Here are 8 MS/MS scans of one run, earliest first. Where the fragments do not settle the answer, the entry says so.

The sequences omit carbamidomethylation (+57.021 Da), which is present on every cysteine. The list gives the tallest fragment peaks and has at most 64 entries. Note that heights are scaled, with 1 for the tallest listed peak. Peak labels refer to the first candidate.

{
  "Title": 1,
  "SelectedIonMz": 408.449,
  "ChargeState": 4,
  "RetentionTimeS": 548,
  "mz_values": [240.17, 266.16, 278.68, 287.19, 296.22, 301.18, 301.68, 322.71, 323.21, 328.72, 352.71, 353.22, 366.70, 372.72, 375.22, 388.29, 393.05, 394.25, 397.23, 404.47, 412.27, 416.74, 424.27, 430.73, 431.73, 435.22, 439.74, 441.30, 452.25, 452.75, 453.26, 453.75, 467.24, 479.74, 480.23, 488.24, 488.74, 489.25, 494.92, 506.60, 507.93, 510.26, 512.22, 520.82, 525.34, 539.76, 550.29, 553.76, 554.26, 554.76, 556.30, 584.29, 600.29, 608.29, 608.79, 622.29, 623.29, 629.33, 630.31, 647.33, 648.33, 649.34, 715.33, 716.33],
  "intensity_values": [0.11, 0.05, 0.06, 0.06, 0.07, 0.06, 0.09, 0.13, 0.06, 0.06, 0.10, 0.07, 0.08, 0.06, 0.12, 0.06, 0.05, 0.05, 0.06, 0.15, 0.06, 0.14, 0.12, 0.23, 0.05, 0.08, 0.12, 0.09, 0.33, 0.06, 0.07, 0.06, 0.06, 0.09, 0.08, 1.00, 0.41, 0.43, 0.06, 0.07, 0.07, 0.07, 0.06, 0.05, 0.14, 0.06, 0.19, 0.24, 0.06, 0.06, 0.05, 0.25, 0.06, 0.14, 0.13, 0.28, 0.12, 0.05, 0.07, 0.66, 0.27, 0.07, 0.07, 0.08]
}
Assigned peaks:
388.29  y3 +QKL
525.34  y4 +H
441.30  b3 +RRQ
366.70  b5++ +CM
430.73  b6++ +Q
488.24  b7++ +D
553.76  b8++ +M
622.29  b9++ +H
424.27  b3-NH3
584.29  b4-NH3
Proposed sequence: RRQCMQDMHQKL (0.98)
Calculated monoisotopic mass: 1629.7650 Da; Bonds covered: 6 of 11; Residues whose order the peaks leave open: R1-Q3, C4-M5, Q10-L12

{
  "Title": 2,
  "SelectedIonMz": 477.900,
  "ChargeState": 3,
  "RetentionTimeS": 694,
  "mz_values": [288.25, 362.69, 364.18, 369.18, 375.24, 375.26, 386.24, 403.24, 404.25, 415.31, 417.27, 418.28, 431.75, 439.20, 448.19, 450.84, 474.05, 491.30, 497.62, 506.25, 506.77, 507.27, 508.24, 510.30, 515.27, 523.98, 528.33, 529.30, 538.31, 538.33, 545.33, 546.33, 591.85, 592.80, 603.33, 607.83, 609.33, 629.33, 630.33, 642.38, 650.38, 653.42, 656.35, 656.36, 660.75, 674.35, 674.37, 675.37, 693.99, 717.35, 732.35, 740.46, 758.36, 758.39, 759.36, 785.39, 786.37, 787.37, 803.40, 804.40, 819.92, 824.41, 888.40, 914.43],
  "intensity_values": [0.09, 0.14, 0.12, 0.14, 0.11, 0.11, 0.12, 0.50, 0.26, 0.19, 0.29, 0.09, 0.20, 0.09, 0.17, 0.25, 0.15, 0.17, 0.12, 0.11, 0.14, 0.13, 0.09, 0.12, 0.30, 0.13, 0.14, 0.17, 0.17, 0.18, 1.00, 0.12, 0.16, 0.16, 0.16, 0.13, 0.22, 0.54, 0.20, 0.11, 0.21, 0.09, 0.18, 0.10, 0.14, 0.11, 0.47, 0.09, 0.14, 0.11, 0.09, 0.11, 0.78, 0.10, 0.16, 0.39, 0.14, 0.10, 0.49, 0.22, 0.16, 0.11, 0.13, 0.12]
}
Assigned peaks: -
Proposed sequence: unidentified

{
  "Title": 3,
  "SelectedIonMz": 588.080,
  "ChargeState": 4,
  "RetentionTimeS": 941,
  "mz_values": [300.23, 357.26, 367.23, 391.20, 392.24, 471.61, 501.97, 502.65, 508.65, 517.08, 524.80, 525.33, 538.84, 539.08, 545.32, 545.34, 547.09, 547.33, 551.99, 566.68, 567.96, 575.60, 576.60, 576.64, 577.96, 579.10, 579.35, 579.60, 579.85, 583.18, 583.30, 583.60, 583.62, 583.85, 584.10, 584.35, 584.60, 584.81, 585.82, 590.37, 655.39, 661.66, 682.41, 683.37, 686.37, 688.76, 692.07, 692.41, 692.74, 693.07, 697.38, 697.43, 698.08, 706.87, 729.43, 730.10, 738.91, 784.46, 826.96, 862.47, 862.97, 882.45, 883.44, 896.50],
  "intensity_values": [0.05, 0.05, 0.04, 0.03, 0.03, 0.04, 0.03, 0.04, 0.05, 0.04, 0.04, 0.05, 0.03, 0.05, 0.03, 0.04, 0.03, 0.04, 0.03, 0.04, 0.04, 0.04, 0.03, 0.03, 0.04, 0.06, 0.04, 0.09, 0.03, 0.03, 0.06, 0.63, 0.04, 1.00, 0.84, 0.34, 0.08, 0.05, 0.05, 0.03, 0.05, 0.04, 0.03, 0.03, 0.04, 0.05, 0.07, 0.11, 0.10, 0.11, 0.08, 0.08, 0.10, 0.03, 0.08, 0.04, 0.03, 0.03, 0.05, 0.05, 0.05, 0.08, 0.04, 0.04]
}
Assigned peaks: -
Proposed sequence: no peptide assigned

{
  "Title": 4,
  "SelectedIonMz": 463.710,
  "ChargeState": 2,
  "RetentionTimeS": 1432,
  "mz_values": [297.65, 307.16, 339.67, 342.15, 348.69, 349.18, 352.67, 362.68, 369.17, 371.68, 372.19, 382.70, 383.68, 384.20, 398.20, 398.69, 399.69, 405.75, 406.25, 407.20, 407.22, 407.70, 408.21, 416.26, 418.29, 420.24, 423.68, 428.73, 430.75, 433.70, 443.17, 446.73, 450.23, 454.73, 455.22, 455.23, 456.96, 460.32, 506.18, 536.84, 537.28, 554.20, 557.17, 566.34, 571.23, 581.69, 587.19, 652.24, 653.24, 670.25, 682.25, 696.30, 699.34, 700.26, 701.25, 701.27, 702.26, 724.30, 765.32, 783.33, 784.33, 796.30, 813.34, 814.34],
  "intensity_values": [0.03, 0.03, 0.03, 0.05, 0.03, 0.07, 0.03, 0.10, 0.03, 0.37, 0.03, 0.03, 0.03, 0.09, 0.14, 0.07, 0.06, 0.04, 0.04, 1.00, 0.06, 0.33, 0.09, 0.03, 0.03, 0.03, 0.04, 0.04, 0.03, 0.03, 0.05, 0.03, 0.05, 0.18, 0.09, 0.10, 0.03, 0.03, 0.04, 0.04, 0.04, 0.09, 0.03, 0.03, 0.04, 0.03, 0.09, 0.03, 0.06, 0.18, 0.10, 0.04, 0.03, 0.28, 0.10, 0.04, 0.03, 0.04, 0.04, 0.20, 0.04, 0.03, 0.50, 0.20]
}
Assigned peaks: -
Proposed sequence: unidentified

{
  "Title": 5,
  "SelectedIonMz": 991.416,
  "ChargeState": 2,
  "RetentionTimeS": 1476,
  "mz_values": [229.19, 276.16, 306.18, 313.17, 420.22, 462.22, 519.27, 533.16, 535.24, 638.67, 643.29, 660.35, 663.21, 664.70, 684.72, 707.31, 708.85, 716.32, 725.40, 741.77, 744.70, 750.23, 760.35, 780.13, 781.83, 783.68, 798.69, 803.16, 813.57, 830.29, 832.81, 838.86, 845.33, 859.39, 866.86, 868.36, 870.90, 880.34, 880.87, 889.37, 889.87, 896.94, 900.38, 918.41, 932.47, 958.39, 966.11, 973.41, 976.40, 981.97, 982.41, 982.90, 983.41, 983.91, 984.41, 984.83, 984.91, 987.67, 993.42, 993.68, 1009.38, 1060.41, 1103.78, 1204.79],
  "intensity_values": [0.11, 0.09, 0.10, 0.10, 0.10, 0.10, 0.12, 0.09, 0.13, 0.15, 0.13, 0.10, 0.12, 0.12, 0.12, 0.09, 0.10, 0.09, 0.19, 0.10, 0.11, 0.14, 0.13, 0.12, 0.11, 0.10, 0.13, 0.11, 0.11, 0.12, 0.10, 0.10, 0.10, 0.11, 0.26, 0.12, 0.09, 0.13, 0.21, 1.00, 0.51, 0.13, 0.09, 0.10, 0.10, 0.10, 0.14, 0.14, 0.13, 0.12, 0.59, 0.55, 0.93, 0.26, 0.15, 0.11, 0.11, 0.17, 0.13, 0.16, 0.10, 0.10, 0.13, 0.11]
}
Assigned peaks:
306.18  y2 +TW
420.22  y3 +N
535.24  y4 +D
880.34  y7 +DET
1009.38  y8 +E
973.41  b9
889.37  b16++
276.16  a3
982.41  prec-H2O++
Proposed sequence: SESESRSPLEDETDNTW (0.70)

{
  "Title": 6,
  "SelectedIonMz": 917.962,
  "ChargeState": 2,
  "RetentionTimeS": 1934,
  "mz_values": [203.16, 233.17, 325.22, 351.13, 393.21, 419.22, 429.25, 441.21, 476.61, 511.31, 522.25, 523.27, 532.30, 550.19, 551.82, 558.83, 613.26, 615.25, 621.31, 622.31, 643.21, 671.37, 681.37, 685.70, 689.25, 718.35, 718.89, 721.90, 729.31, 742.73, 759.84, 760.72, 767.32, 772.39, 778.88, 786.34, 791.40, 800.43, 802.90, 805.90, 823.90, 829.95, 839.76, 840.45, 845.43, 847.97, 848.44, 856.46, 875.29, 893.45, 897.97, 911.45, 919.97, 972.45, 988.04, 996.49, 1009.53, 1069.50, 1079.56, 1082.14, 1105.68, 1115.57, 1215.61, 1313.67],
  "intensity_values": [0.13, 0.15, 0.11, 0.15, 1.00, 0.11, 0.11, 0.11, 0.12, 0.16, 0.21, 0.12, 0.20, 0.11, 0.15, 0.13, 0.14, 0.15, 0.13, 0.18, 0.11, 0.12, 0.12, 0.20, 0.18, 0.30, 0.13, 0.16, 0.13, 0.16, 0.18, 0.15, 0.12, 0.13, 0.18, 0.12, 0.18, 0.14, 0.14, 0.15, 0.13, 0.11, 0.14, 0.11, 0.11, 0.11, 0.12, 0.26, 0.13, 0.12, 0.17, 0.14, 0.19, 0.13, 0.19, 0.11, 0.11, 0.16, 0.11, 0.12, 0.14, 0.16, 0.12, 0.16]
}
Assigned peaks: -
Proposed sequence: unknown

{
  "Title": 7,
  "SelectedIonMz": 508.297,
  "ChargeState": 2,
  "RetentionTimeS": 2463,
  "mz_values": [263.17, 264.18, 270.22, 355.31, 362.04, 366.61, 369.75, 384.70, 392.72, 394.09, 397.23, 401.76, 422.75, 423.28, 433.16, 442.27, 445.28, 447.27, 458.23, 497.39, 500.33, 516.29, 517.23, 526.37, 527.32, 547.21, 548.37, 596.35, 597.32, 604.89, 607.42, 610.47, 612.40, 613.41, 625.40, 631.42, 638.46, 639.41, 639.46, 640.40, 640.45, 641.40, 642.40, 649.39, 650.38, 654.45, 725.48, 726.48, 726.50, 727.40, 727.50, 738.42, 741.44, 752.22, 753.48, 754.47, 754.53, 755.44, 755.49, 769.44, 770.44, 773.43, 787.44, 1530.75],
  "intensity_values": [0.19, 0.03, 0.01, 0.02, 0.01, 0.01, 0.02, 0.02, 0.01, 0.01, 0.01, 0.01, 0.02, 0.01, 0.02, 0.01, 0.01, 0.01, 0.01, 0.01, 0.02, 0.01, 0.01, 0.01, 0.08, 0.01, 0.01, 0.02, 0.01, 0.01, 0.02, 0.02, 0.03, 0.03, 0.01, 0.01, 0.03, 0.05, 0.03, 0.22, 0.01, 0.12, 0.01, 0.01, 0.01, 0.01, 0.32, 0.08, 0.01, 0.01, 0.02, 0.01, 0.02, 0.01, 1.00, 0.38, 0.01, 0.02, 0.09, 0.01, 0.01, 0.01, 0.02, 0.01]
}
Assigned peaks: -
Proposed sequence: not identified

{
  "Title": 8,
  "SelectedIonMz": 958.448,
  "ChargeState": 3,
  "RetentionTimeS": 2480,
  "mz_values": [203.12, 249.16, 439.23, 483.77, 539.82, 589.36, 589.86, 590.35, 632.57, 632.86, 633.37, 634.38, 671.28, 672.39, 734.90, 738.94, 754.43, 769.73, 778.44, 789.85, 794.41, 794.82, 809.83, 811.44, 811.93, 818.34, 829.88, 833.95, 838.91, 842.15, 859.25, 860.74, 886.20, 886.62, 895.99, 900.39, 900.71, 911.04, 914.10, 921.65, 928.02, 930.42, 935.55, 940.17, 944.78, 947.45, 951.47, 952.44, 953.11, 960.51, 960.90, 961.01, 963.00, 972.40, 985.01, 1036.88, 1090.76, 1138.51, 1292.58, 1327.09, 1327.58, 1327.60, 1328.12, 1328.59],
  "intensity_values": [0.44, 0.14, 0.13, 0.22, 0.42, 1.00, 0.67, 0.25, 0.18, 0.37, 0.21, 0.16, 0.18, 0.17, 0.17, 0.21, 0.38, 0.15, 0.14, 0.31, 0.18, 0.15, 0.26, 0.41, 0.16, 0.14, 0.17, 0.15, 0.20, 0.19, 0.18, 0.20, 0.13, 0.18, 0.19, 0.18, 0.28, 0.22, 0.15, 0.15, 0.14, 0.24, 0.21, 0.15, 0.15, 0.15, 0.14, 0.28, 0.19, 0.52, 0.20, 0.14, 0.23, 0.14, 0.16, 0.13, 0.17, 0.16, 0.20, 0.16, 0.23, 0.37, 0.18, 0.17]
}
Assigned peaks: -
Proposed sequence: no confident match

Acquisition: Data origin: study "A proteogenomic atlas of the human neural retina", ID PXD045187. Sampled organism(s): Homo sapiens. The sample: material: neural retina; clinical group: healthy (no visual impairment). Digestion protease: chymotrypsin. The measurements were made on timsTOF Pro 2. Low-resolution MS/MS; allow 0.5 m/z on fragment masses.